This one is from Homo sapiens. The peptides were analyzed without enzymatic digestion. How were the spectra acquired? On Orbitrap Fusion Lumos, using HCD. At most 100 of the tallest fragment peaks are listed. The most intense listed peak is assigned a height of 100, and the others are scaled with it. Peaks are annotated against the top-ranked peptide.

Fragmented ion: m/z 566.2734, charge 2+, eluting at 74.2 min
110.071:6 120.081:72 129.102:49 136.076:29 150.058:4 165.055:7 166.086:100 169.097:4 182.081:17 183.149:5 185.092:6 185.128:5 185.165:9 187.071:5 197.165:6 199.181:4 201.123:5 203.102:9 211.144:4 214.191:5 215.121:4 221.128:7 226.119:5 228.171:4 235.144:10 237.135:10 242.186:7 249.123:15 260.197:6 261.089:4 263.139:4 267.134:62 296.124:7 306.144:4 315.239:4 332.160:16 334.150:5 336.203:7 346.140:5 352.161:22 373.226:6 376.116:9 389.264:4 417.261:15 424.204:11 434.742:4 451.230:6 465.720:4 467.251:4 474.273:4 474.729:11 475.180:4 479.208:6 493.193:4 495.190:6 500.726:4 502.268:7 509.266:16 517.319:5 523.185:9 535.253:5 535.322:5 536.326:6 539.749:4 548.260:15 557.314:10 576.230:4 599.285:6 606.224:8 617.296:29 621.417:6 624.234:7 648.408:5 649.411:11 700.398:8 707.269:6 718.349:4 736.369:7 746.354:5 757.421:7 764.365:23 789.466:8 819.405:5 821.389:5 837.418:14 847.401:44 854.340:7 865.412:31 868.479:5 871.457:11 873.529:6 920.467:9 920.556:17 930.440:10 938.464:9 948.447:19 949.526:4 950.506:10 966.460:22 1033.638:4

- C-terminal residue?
  Phenylalanine, F.

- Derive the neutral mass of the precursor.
  Multiplying (m/z − 1.00728) by 2 gives a neutral mass of 1130.532 Da.

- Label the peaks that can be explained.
  y1 166.086
y2 267.134
b2 242.186
b3 373.226
b4 502.268
b5 617.296
b6 764.365
b7 865.412
b8 966.460
y2-18 249.123
b5-18 599.285
b6-18 746.354
b7-18 847.401
b7-18^2 424.204
b8-18 948.447
b8-18^2 474.729
a2 214.191
a4 474.273
a6 736.369
a7 837.418
a8 938.464
internal TT-18 185.092
internal TT 203.102
internal ME 261.089
internal MED 376.116
internal EDFT 493.193
internal MEDF 523.185
Imm-F 120.081

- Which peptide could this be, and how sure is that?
  KIMEDFTTF (prob. 99%)